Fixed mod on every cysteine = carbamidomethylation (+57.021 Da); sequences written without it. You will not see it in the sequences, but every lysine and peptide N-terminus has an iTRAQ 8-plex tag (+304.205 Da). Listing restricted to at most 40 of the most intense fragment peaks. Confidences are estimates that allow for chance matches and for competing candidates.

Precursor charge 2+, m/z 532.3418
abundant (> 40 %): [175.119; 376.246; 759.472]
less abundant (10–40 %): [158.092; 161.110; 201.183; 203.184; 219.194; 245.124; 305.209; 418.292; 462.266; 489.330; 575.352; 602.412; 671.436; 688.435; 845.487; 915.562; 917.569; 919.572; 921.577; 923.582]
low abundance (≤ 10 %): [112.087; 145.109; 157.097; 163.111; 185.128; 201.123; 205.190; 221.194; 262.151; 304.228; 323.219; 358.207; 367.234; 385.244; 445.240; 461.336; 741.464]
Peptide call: ALLSLSR
Estimated probability: 0.95
Modifications: only the fixed ones | Calculated mass: 1062.6704 Da | Mass error: -1.3 ppm | Explained intensity: 45% | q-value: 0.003 | Protein: Prolyl endopeptidase (PTTT1_LOCUS8870, A0A8J9S1I5) | Location: 201-207 | Organism: Phaeodactylum tricornutum | Order taken from the database: S4-L5
Identified fragments:
175.119  y1
376.246  b1
489.330  b2
688.435  y6
245.124  y2-NH3
575.352  y5
158.092  y1-NH3
602.412  b3
462.266  y4
671.436  b4-H2O
201.123  internal-LS
262.151  y2
112.087  immonium R-NH3
358.207  y3-NH3
461.336  a2
445.240  y4-NH3

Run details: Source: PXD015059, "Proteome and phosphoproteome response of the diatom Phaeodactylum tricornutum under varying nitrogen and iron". Source species: Phaeodactylum tricornutum. Sample conditions: material: cells. Proteins were digested with trypsin. What were the spectra measured on? LTQ Orbitrap Velos.